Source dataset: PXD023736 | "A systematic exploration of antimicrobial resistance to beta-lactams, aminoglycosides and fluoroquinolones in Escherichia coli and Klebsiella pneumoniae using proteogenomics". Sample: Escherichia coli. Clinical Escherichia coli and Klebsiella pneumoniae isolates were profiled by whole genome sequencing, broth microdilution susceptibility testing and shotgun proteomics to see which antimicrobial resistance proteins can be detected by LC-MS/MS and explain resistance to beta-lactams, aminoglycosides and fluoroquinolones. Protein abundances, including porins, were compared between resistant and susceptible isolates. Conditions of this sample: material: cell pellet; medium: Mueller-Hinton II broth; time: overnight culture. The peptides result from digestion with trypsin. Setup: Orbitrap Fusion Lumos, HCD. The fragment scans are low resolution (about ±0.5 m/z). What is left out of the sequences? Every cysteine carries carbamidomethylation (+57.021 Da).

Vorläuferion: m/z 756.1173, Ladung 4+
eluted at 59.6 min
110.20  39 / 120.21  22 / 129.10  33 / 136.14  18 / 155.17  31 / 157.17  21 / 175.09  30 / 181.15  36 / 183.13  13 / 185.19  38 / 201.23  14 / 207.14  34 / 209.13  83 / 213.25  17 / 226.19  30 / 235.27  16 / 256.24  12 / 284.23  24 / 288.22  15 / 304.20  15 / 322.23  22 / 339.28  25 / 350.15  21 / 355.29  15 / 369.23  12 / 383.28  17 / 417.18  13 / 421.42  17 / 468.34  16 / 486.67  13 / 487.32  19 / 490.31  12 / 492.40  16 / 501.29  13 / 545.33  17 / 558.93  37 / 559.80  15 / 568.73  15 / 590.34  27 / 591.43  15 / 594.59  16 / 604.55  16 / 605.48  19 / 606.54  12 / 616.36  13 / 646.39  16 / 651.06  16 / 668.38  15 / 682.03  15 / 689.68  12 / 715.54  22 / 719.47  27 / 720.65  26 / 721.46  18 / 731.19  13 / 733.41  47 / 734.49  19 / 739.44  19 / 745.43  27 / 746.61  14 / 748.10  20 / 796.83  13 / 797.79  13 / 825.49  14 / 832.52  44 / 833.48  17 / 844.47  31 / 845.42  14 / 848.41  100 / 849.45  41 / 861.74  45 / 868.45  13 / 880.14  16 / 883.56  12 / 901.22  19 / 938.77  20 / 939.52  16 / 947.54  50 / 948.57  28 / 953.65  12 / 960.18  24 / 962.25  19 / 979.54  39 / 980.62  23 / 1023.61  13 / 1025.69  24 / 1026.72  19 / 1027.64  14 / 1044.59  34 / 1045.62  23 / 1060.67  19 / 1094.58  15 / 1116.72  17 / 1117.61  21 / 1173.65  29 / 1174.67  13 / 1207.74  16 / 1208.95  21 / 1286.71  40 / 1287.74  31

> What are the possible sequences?
HAIVAITEHMCDVDELAHFIEKETGR (firm)

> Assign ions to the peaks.
imm(H) at 110.20, imm(F) at 120.21, y1-H2O at 157.17, y1 at 175.09, a2 at 181.15, b2 at 209.13, b3-H2O at 304.20, b3 at 322.23, y8(2+) at 490.31, b5 at 492.40, y9(2+) at 558.93, y5 at 590.34, b6 at 605.48, y11(2+) at 651.06, y12(2+) at 715.54, y6 at 719.47, b13(2+) at 739.44, b14(2+) at 796.83, y7 at 832.52, y7 M+1 at 833.48, y21(3+) at 844.47, b15(2+) at 861.74, y15(2+) at 880.14, b17(2+) at 953.65, y16(2+) at 960.18, y8 at 979.54, y8 M+1 at 980.62, y17(2+) at 1025.69, y9 at 1116.72, b21-H2O(2+) at 1207.74

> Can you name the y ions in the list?
y1, y5, y6, y7, y8, y9, y11, y12, y15, y16, y17 and y21.

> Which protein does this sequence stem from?
ATP-dependent 6-phosphofructokinase isozyme 1 (pfkA, P0A797), residues 216 to 241.

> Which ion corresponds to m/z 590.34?
The identity of the m/z 590.34 peak is y5: the last 5 residues (KETGR), charge 1+.